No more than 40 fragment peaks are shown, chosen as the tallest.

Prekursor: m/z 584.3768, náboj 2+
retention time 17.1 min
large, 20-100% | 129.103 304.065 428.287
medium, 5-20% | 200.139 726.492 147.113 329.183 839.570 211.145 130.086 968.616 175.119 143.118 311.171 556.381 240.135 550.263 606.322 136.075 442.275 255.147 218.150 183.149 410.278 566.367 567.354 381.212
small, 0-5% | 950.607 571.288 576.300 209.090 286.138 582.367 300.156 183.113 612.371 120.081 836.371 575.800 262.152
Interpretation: AKELGIKPLAK
Certainty: 99%
Close rivals: none close
Elemental formula: C54H98N14O14
Monoisotopic mass: 1166.7387 Da
Share of listed intensity explained: 61%
Bond coverage: 7 of 10
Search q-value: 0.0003
Observed mass: 1166.739 Da
Stretches of unproven order: A1-K2, G5-I6, P8-L9
Annotation: 129.103 -> y1-H2O+, 130.086 -> y1-NH3+, 147.113 -> y1+, 183.113 -> b2-NH3+, 200.139 -> b2+, 218.150 -> y2+, 300.156 -> internal ELG, 311.171 -> b3-H2O+, 329.183 -> b3+, 410.278 -> y4-H2O+, 428.287 -> y4+, 556.381 -> y5+, 612.371 -> b6+, 726.492 -> y7+, 839.570 -> y8+, 950.607 -> b9+, 968.616 -> y9+

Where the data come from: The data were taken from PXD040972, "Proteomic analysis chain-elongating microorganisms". Sample conditions: organism: Clostridium kluyveri-dominated enrichment culture; material: cell pellet; medium: mineral medium. Digestion was done with trypsin. The spectra come from Q Exactive, and fragmentation was by HCD.